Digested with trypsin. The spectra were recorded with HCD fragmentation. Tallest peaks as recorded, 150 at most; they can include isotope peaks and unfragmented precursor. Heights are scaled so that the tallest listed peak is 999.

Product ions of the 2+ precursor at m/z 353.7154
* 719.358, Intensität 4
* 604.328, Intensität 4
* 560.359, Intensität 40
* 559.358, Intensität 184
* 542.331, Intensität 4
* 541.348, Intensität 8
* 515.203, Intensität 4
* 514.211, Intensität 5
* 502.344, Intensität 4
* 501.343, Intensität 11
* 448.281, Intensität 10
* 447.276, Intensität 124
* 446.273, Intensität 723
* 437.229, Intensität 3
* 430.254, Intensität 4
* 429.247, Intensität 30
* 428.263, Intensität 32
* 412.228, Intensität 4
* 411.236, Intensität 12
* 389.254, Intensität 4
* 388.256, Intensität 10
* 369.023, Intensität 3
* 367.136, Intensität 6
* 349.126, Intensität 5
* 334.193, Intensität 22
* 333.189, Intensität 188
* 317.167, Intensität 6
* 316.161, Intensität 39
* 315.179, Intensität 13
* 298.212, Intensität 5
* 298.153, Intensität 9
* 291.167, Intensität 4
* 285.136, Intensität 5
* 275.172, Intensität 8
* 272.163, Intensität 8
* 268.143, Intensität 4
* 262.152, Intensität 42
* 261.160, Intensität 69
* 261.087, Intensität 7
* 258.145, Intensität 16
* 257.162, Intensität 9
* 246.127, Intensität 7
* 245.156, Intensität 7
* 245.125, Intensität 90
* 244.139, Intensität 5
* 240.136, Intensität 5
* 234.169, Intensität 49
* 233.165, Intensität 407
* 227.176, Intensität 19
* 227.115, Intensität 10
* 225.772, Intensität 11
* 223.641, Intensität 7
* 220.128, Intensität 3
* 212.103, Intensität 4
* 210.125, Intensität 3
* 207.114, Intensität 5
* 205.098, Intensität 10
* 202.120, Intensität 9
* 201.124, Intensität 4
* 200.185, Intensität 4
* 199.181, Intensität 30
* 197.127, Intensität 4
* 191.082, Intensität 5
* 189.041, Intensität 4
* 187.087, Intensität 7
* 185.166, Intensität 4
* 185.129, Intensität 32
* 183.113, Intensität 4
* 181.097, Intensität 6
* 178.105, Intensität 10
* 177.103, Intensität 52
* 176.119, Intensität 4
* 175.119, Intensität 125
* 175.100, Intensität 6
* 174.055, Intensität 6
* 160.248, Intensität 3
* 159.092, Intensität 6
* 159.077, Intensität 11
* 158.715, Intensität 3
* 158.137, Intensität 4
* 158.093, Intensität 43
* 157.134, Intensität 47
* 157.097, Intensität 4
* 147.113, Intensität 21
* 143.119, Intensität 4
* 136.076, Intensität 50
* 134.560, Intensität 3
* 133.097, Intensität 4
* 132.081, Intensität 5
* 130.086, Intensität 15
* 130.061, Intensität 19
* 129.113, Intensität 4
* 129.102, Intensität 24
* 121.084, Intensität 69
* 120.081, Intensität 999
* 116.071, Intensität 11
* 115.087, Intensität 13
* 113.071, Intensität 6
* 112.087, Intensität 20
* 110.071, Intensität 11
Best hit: FLGKGGK, probability 90%
Modified residues: none | Molecular formula: C33H55N9O8 | Precursor mass error: -1.6 ppm | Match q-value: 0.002 | Neutral mass: 705.416 Da | Residues whose order the peaks leave open: none
Fragment matches:
* 147.11 = y1 +K
* 389.25 = y4 +KGG
* 559.36 = y6 +LG
* 261.16 = b2 +FL
* 446.27 = b4 +GK
* 223.64 = b4 2+
* 129.10 = y1-H2O
* 130.09 = y1-NH3
* 542.33 = y6-NH3
* 428.26 = b4-H2O
* 429.25 = b4-NH3
* 233.17 = a2
* 120.08 = immonium F
* 121.08 = immonium F isotope
* 234.17 = a2 isotope
* 430.25 = b4-NH3 isotope
* 447.28 = b4 isotope
* 448.28 = b4 2nd isotope
* 560.36 = y6 isotope